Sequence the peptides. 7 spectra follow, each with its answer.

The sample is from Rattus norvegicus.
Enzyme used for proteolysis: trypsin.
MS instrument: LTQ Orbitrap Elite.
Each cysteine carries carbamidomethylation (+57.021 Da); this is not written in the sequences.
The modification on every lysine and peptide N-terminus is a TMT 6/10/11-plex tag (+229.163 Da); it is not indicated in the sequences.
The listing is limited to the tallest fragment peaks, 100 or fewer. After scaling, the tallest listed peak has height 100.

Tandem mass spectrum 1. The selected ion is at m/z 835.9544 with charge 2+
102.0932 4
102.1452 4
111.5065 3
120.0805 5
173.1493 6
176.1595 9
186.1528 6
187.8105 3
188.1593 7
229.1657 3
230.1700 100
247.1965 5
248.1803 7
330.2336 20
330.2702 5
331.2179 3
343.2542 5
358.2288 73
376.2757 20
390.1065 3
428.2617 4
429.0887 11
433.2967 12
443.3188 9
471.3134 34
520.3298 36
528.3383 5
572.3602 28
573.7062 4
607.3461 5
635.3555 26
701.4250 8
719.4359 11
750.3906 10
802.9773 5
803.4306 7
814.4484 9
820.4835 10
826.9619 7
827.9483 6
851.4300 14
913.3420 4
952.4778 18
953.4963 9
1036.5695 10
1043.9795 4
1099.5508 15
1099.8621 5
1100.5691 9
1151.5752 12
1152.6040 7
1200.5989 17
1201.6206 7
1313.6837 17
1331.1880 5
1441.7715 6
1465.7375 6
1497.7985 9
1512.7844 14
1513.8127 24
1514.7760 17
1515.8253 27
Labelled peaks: y(1) 376.2757; y(2) 433.2967; y(3) 520.3298; y(4) 635.3555; y(5) 750.3906; y(6) 851.4300; y(7) 952.4778; y(8) 1099.5508; y(9) 1200.5989; y(10) 1313.6837; b(1) 358.2288; b(2) 471.3134; b(3) 572.3602; b(4) 719.4359; b(5) 820.4835; b(8) 1151.5752; b(4)-H2O 701.4250; a(1) 330.2336; a(2) 443.3188; prec-H2O²⁺ 826.9619; imm. F 120.0805; intact tag 230.1700
Candidate: QLTFTTDDSGK, probability 0.99
Molecular formula: C67[13C]8H121N15[15N]2O25 | Cleavages seen: 10 of 10 | From protein: Translin-associated protein X (Tsnax, Q9JHB5) | Protein's organism: Rattus norvegicus | Order taken from the database: none

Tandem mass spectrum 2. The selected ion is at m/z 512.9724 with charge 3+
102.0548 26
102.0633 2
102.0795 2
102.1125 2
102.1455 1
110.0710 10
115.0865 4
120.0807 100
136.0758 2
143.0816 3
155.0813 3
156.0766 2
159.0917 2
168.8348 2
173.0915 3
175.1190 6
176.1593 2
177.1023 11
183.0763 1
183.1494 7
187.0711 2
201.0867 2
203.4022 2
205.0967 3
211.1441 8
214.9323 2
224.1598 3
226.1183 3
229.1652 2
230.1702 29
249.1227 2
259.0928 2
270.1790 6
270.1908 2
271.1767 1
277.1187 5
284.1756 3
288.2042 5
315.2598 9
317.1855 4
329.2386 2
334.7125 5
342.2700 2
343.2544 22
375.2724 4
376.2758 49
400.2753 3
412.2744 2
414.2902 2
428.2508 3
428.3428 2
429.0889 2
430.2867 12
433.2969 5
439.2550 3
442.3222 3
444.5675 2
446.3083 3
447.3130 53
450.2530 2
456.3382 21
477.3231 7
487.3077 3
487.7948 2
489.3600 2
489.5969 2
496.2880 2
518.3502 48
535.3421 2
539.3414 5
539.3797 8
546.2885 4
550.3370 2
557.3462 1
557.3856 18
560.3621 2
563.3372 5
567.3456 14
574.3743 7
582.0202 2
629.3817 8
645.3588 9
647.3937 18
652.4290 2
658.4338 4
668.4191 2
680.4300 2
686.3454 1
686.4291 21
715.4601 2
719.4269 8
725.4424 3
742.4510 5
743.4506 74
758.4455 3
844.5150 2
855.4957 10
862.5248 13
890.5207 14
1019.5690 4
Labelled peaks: y(1) 376.2758; y(2) 447.3130; y(2)²⁺ 224.1598; y(3) 518.3502; y(4) 647.3937; b(1) 343.2544; b(2) 456.3382; b(3) 557.3856; b(4) 686.4291; b(5) 743.4506; b(6) 890.5207; b(7) 1019.5690; y(2)-NH3 430.2867; y(4)-H2O 629.3817; b(3)-H2O 539.3797; b(4)-H2O 668.4191; b(5)-H2O 725.4424; a(1) 315.2598; a(2) 428.3428; a(4) 658.4338; a(5) 715.4601; a(6) 862.5248; int(AA-CO) 115.0865; int(AA) 143.0816; int(EA-CO) 173.0915; int(GF-CO) 177.1023; int(EA-H2O) 183.0763; int(EG) 187.0711; int(EA) 201.0867; int(GF) 205.0967; int(FE-CO) 249.1227; int(FE) 277.1187; imm. E 102.0548; imm. F 120.0807; intact tag 230.1702
Candidate: IITEGFEAAK, probability 0.99
Molecular formula: C65[13C]8H119N13[15N]2O20 | Cleavages seen: 9 of 9 | From protein: T-complex protein 1 subunit zeta (Cct6a, F7ELS2) | Protein's organism: Rattus norvegicus | Order taken from the database: none

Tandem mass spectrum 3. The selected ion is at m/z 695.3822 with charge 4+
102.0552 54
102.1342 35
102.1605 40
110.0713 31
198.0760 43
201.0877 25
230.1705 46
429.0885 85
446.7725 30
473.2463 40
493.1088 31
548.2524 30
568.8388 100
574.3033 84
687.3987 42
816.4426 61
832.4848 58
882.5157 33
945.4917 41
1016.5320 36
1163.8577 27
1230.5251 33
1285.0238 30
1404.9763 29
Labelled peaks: y(12)²⁺ 832.4848; b(4) 574.3033; b(5) 687.3987; b(6) 816.4426; b(7) 945.4917; b(8) 1016.5320; imm. E 102.0552; imm. H 110.0713
Candidate: SDAALEEAVAEVLDHRPIEQK, probability 0.90
Molecular formula: C115[13C]8H202N30[15N]2O40 | Cleavages seen: 6 of 20 | Order taken from the database: S1-A4, A10-K21

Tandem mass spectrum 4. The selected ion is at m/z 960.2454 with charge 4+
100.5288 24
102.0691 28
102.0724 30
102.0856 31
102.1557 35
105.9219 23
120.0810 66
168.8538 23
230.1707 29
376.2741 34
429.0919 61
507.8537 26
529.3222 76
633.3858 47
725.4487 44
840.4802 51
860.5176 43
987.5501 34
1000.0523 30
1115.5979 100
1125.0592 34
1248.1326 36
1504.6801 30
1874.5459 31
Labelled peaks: y(1) 376.2741; y(3) 633.3858; y(5) 860.5176; b(3) 529.3222; b(5) 725.4487; b(6) 840.4802; b(7) 987.5501; b(8) 1115.5979; imm. F 120.0810
Candidate: GLEPVDFQPQAGFAAEGVESGTVFSDINLQEK, probability 0.90
Molecular formula: C166[13C]8H267N39[15N]2O56 | Cleavages seen: 8 of 31 | Order taken from the database: G1-E3, P4-V5, P9-I27, N28-L29, Q30-E31

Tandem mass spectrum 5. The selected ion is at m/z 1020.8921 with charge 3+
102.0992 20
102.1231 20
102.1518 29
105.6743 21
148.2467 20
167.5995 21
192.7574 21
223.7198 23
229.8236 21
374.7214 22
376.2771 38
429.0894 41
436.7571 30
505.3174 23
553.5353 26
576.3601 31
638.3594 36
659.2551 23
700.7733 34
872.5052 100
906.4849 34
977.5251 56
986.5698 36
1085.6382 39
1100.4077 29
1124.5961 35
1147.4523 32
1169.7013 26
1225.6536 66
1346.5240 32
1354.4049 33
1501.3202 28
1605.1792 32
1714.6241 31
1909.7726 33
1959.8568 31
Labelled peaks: y(1) 376.2771; y(2) 505.3174; y(3) 576.3601; y(6) 872.5052; y(6)²⁺ 436.7571; y(7) 986.5698; y(8) 1085.6382; b(8) 906.4849; b(9) 977.5251; b(10) 1124.5961; b(11) 1225.6536
Candidate: SSGTASSVAFTPLQGLEIVNPQAAEK, probability 0.90
Molecular formula: C129[13C]8H224N32[15N]2O44 | Cleavages seen: 10 of 25 | From protein: U4/U6 small nuclear ribonucleoprotein Prp31 (Prpf31, A6KS26) | Protein's organism: Rattus norvegicus | Order taken from the database: S1-V8, P12-I18, P21-A23

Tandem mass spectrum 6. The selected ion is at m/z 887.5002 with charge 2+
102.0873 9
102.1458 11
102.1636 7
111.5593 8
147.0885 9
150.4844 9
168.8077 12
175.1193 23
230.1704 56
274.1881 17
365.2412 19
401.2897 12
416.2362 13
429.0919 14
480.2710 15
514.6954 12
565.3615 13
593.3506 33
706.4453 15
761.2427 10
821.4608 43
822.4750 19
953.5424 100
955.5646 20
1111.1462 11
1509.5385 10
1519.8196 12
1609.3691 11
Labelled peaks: y(1) 175.1193; y(3) 401.2897; y(9) 953.5424; b(2) 480.2710; b(3) 593.3506; b(5) 821.4608; a(1) 365.2412; a(3) 565.3615; intact tag 230.1704
Candidate: YSLIDPASAPELLR, probability 0.90
Molecular formula: C78[13C]4H133N18[15N]O24 | Cleavages seen: 5 of 13 | From protein: CAP-Gly domain-containing linker protein 2 (Clip2, O55156) | Protein's organism: Rattus norvegicus | Order taken from the database: Y1-S2, I4-D5, P6-E11

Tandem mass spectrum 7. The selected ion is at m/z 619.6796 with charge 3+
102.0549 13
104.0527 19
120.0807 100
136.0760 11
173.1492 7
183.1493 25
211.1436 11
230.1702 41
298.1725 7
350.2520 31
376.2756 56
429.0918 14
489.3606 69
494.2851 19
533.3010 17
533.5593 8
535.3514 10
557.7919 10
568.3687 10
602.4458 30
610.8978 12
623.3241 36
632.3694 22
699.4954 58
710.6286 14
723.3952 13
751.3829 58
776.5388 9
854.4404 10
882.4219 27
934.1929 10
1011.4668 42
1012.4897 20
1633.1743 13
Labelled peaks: y(1) 376.2756; y(2) 489.3606; y(3) 602.4458; y(4) 699.4954; y(4)²⁺ 350.2520; b(2) 494.2851; b(3) 623.3241; b(4) 751.3829; b(5) 882.4219; b(6) 1011.4668; int(PL-CO) 183.1493; int(PL) 211.1436; imm. E 102.0549; imm. M 104.0527; imm. F 120.0807; imm. Y 136.0760; intact tag 230.1702
Candidate: TYEQMEFPLLK, probability 0.99
Molecular formula: C81[13C]8H139N15[15N]2O23S | Cleavages seen: 9 of 10 | From protein: Activity-dependent neuroprotector homeobox protein (Adnp, Q9JKL8) | Protein's organism: Rattus norvegicus | Order taken from the database: T1-Y2